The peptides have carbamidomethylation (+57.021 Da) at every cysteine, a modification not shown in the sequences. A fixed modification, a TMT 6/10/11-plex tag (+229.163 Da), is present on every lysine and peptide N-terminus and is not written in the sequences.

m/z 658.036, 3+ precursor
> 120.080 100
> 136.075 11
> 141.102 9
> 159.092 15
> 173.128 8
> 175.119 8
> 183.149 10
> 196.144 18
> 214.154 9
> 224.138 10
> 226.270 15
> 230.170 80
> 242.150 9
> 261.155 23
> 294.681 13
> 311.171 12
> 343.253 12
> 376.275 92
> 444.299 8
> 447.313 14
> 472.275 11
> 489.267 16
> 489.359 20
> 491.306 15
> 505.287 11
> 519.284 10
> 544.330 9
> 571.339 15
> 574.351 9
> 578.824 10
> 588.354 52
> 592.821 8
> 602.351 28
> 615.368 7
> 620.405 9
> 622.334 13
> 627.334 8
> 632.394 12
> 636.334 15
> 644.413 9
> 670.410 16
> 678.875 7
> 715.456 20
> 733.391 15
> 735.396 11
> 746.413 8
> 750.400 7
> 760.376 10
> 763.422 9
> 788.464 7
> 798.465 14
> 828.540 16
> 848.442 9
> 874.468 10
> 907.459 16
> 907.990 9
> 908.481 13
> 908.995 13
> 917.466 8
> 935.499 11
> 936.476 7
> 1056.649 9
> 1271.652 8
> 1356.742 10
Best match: FDREFLFSLPDK (confidence 99%)
Theoretical neutral mass: 1971.0871 Da
Backbone bonds with an ion: 6 of 11
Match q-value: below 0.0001
Protein: ATPase family AAA domain-containing protein 2 (ATAD2, Q6PL18)
Organism: Homo sapiens
Ions assigned: {"Imm-F": 120.080, "cleaved tag": 230.170, "y3^2+": 294.681, "y1": 376.275, "y2": 491.306, "b6^2+": 519.284, "y3": 588.354, "b7^2+": 592.821, "b8-H2O^2+": 627.334, "b8^2+": 636.334, "b4-NH3": 760.376, "y5": 788.464, "b8": 1271.652}

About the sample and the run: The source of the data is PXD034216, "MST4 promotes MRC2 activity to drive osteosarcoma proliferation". The material is from Homo sapiens. The protein sample was treated with trypsin for digestion. Acquisition: HCD on Orbitrap Fusion.